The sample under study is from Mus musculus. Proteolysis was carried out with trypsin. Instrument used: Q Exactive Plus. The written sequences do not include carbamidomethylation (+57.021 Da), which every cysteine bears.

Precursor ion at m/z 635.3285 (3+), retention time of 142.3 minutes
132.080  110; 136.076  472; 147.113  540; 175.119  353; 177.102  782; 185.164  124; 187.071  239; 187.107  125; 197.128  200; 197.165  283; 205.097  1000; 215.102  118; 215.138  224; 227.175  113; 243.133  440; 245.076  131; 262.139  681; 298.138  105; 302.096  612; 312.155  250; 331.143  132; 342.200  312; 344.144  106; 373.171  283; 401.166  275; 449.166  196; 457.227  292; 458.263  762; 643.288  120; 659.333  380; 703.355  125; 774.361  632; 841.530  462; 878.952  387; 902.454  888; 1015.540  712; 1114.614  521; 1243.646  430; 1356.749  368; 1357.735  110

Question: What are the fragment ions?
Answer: y1 = 147.113, y2 = 262.139, y4 = 458.263, y6 = 659.333, y7 = 774.361, y8 = 902.454, y9 = 1015.540, y10 = 1114.614, y11 = 1243.646, y12 = 1356.749, y16²⁺ = 878.952, b2 = 205.097, b4 = 449.166, a2 = 177.102, internal GE = 187.071, internal DV-CO = 187.107, internal PV = 197.128, internal DV = 215.102, internal LE-CO = 215.138, internal LE = 243.133, internal ED = 245.076, internal GED = 302.096, internal PVD = 312.155, internal VLE = 342.200, internal EDV = 344.144, internal GEDV = 401.166, internal EDVL = 457.227

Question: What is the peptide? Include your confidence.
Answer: FGEDVLEVIKDSNPVDK (confidence 0.99)

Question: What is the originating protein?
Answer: Dedicator of cytokinesis protein 7 (Dock7, Q8R1A4), residues 1875 to 1891.

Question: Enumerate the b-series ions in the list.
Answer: b2 and b4.

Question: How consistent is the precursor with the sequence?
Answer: Since the calculated m/z is 635.3264, the error works out to +3.3 ppm.

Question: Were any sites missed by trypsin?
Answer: Count: 1. Location: after K10.